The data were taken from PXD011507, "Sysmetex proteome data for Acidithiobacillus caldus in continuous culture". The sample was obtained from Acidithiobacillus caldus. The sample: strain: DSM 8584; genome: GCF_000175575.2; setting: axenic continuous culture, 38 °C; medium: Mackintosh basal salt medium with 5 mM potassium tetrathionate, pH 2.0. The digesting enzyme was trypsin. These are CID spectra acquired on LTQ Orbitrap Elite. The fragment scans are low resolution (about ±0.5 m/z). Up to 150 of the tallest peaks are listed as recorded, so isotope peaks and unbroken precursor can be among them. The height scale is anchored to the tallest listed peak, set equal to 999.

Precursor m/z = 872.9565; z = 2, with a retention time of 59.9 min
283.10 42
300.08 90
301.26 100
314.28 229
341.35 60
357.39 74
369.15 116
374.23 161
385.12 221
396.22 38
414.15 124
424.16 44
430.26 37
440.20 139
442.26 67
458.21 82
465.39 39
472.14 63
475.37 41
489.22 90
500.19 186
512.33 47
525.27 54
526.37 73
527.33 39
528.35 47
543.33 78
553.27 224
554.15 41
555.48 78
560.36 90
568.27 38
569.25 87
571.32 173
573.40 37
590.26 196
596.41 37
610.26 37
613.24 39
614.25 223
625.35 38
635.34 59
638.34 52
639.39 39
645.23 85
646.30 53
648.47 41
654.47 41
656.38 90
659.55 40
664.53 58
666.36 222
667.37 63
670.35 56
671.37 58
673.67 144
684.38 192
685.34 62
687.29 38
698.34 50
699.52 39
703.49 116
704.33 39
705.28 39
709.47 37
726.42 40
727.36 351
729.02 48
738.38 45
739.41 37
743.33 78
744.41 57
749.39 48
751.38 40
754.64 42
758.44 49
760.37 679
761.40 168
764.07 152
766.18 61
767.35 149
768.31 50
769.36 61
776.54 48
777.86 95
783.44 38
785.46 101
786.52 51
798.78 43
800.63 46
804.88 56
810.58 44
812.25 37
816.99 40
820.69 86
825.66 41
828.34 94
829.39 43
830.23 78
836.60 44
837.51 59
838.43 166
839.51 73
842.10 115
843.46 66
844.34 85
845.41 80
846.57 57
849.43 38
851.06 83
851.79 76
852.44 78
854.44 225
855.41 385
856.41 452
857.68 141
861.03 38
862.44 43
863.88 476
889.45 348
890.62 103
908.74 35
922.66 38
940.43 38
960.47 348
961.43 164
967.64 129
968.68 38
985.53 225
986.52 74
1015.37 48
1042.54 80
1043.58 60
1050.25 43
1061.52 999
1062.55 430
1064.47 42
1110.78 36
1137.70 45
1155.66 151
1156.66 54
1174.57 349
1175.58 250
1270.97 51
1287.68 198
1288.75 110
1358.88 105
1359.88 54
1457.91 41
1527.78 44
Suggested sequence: ESGLALITAEGLDDAAAK
Chance of being right: 99%
Runners-up: none
Elemental formula: C74H125N19O29
Monoisotopic mass: 1743.8891 Da
Mass error: +5.4 ppm
Explained intensity: 53%
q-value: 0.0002
Precursor neutral mass: 1743.898 Da
Stretches of unproven order: E1-A5, D14-A16, A17-K18
Interpreted peaks: 1061.52 = y11; 760.37 = y8; 863.88 = prec-H2O++; 856.41 = b9; 1062.55 = y11 isotope; 727.36 = y15-H2O++; 1174.57 = y12; 889.45 = y9; 960.47 = y10; 1175.58 = y12 isotope; 985.53 = b10; 553.27 = b6-H2O; 666.36 = b7-H2O; 1287.68 = y13; 590.26 = y6; 684.38 = b7; 571.32 = b6; 761.40 = y8 isotope; 838.43 = b9-H2O; 961.43 = y10 isotope; 1155.66 = b12; 767.35 = b8-H2O; 440.20 = b5-H2O; 369.15 = b4-H2O; 703.49 = y7; 1288.75 = y13 isotope; 890.62 = y9 isotope; 785.46 = b8; 656.38 = a7; 458.21 = b5; 1042.54 = b11; 743.33 = y8-NH3; 543.33 = a6; 986.52 = b10 isotope; 839.51 = b9-H2O isotope; 786.52 = b8 isotope; 768.31 = b8-H2O isotope; 1137.70 = b12-H2O; 1527.78 = b16; 475.37 = y5; 554.15 = b6-H2O isotope; 704.33 = y7 isotope; 430.26 = a5